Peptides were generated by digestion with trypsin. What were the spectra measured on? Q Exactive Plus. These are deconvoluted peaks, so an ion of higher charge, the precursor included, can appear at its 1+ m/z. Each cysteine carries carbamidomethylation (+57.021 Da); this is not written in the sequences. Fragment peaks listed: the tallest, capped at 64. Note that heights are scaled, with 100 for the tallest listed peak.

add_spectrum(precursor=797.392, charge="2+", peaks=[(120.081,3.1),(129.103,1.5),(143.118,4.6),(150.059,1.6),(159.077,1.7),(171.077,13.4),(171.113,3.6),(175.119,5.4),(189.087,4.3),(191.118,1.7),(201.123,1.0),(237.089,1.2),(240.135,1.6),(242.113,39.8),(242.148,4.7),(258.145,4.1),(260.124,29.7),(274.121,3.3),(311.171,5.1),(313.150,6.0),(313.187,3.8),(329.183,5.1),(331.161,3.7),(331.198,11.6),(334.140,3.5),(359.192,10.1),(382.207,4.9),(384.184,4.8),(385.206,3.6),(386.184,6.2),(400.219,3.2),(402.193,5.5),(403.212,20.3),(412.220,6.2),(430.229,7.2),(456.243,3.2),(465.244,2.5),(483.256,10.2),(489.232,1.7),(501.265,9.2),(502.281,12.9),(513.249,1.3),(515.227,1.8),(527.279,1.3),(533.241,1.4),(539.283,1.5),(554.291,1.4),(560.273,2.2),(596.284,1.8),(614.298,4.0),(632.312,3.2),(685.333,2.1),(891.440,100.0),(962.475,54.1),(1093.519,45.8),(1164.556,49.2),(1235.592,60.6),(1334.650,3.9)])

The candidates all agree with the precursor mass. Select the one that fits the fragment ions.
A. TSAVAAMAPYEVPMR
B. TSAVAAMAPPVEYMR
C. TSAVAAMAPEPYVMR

TSAVAAMAPYEVPMR, listed as A.

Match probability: 99%
Assigned peaks: y1 (175.12) | y3 (403.21) | y4 (502.28) | y7 (891.44) | y8 (962.48) | y9 (1093.52) | y10 (1164.56) | y11 (1235.59) | y12 (1334.65) | b2 (189.09) | b3 (260.12) | b4 (359.19) | b5 (430.23) | b6 (501.27) | b7 (632.31) | y3-NH3 (386.18) | b2-H2O (171.08) | b3-H2O (242.11) | b5-H2O (412.22) | b6-H2O (483.26) | b7-H2O (614.30) | b8-H2O (685.33) | a4 (331.20) | internal AV-CO (143.12) | internal SA (159.08) | internal AV (171.11) | internal SAV-H2O (240.14) | internal AVA (242.15) | internal SAV (258.15) | internal AAM (274.12) | internal AVAA (313.19) | internal SAVA (329.18) | internal PYEV (489.23)